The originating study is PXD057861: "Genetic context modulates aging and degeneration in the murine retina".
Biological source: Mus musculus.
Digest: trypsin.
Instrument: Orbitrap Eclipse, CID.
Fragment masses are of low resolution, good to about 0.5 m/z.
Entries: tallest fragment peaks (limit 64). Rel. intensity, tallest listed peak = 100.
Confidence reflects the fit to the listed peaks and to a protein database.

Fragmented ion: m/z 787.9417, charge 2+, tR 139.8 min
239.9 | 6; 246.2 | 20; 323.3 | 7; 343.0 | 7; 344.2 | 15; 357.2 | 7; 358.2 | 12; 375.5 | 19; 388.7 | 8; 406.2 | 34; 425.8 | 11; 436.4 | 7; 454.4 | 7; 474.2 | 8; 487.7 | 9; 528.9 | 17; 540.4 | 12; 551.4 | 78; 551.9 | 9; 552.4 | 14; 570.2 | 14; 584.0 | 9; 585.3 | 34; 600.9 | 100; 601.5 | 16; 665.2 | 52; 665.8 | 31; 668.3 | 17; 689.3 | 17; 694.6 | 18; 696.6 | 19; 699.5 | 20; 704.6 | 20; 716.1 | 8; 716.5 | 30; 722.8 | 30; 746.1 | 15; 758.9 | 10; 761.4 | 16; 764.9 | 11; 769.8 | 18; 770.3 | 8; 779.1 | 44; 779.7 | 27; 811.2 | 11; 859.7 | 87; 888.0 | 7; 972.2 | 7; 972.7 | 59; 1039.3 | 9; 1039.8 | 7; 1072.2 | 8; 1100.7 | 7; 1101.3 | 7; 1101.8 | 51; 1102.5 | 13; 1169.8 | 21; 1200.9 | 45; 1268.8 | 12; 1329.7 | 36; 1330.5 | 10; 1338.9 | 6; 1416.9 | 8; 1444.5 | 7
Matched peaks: 246.2 [y2 +NL]; 375.5 [y3 +E]; 474.2 [y4 +V]; 716.5 [y6 +IE]; 1169.8 [y10]; 406.2 [b1 +[TMTpro]-T]; 689.3 [b3 +PW]; 859.7 [b5 +GI]; 972.7 [b6 +I]; 1101.8 [b7 +E]; 1200.9 [b8 +V]; 1329.7 [b9 +E]; 357.2 [y3-H2O]; 699.5 [y6-NH3]; 779.1 [parent-H2O^2+]
Proposed peptides:
1) [TMTpro]-TPWGIIEVENL - 0.99
Mods: a TMTpro tag on the N-terminus
Calculated mass: 1573.8676 Da
Precursor error: +0.8 ppm
Explained intensity: 38%
Backbone bonds with an ion: 7 of 10
Protein: Neuronal-specific septin-3 (Septin3, Q9Z1S5)
Residues: 282-292
Species: Mus musculus
Neutral mass: 1573.869 Da
Termini: one end was not made by the enzyme